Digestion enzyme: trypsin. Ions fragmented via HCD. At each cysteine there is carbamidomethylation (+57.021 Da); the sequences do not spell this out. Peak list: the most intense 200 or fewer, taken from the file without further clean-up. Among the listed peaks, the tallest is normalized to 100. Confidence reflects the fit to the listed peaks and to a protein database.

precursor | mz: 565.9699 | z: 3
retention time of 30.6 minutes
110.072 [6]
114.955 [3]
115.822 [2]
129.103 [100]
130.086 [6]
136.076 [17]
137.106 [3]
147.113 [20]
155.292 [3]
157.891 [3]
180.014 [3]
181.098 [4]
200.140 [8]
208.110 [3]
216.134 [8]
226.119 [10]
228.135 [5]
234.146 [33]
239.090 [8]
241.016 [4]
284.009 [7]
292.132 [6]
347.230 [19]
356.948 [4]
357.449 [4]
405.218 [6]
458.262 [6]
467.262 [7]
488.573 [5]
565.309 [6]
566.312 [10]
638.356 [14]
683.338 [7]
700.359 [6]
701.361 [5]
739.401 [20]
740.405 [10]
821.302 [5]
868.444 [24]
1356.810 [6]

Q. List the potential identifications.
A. KNLQSEKETYQLSK (0.99)

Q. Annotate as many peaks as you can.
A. y1-H2O 129.103 | y1-NH3 130.086 | immonium Y 136.076 | y1 147.113 | internal NL-CO 200.140 | y2-H2O 216.134 | b2-NH3 226.119 | internal NL 228.135 | y2 234.146 | internal YQ 292.132 | y3 347.230 | internal YQL 405.218 | y4-NH3 458.262 | b4-NH3 467.262 | y5 638.356 | b6-NH3 683.338 | b6 700.359 | b6 13C 701.361 | y6 739.401 | y6 13C 740.405 | y7 868.444

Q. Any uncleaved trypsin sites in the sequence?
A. Number missed: 2, directly after K1 and K7.

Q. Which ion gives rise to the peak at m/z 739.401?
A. m/z 739.401 is identified as y6, representing the last 6 residues (TYQLSK), charge 1+.

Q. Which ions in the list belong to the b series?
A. b6.

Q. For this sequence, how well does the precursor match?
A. Theoretical m/z = 565.9686, thus error = +2.3 ppm.